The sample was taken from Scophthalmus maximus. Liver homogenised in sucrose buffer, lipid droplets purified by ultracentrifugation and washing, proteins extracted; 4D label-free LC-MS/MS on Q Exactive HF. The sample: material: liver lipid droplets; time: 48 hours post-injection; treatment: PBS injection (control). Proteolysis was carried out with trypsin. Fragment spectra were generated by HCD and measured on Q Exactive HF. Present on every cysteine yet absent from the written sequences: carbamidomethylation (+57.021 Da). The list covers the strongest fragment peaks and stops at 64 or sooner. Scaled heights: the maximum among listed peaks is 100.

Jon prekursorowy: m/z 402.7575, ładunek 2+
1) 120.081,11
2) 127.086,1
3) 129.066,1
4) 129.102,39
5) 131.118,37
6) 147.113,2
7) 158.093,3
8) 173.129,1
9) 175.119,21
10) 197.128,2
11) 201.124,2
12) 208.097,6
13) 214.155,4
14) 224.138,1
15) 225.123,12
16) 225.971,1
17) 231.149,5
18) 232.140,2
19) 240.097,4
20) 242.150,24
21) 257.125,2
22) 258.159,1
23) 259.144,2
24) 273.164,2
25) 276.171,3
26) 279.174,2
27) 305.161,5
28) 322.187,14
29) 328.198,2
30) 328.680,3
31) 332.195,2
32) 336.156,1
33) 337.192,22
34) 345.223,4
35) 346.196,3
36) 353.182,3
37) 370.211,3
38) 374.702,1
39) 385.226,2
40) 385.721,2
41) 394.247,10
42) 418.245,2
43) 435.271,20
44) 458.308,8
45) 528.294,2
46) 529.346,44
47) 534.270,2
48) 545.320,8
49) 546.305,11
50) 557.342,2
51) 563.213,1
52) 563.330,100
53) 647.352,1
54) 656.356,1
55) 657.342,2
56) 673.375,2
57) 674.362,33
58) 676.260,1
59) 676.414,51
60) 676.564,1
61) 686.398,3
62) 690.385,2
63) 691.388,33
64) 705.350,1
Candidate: KFALLGR
Probability: 0.99
Mods: none; Formula: C38H65N11O8; Error: -1.6 ppm; Intensity explained: 27%; Backbone bonds with an ion: 6 of 6; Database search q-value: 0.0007; Observed mass: 803.500 Da
Ion assignments:
m/z 175.119: y1
m/z 232.140: y2
m/z 345.223: y3
m/z 458.308: y4
m/z 529.346: y5
m/z 676.414: y6
m/z 276.171: b2
m/z 158.093: y1-NH3
m/z 328.198: y3-NH3
m/z 258.159: b2-H2O
m/z 259.144: b2-NH3
m/z 394.247: parent-NH3²⁺
m/z 332.195: int(FAL)
m/z 120.081: imm F